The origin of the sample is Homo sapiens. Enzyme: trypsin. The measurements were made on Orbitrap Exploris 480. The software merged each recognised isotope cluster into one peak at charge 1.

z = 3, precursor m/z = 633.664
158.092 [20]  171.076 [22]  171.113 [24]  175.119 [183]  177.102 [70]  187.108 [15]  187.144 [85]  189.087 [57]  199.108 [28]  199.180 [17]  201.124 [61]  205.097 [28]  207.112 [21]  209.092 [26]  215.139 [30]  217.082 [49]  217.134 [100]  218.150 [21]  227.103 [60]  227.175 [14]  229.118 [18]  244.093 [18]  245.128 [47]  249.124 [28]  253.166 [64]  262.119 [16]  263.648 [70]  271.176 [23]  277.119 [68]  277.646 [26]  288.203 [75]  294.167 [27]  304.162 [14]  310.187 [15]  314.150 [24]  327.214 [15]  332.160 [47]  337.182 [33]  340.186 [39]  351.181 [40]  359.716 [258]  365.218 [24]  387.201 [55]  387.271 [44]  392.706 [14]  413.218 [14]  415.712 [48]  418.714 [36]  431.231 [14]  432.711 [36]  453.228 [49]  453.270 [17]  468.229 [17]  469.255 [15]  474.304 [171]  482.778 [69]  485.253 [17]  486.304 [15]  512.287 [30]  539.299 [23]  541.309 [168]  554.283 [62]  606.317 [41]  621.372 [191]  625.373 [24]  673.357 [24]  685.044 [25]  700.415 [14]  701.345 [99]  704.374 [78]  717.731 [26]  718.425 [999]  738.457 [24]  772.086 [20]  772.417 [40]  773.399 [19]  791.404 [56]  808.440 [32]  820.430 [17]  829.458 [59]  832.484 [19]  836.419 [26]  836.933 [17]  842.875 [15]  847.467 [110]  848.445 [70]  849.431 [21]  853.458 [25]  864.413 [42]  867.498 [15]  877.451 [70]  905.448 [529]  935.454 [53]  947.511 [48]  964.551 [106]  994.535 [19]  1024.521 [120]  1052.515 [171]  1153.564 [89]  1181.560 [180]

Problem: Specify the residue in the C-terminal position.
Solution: R, arginine.

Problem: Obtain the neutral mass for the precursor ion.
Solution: 1897.970 Da; that is (m/z − 1.00728) times 3.

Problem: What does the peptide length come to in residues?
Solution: 16 amino acid residues.

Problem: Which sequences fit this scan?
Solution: (cam)-LRVDYSGGFEPFSVLR
Confidence in the match: 0.85
Other contenders: none of these, probability 0.15

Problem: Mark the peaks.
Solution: 175.119 [y1 +R], 288.203 [y2 +L], 387.271 [y3 +V], 474.304 [y4 +S], 621.372 [y5 +F], 718.425 [y6 +P], 359.716 [y6^2], 847.467 [y7 +E], 994.535 [y8 +F], 171.113 [b1 +(cam)-L], 327.214 [b2 +R], 541.309 [b4 +VD], 704.374 [b5 +Y], 791.404 [b6 +S], 905.448 [b8 +GG], 453.228 [b8^2], 1052.515 [b9 +F], 1181.560 [b10 +E], 158.092 [y1-17], 271.176 [y2-17], 700.415 [y6-18], 829.458 [y7-18], 310.187 [b2-17], 773.399 [b6-18], 387.201 [b6-18^2], 415.712 [b7-18^2], 877.451 [a8], 1024.521 [a9], 1153.564 [a10], 177.102 [internal GF-28], 187.108 [internal SV], 199.108 [internal EP-28], 205.097 [internal GF], 209.092 [internal EP-18], 217.134 [internal PF-28], 227.103 [internal EP], 245.128 [internal PF], 249.124 [internal FE-28], 262.119 [internal GGF], 277.119 [internal FE], 314.150 [internal PFS-18], 332.160 [internal PFS], 431.231 [internal PFSV]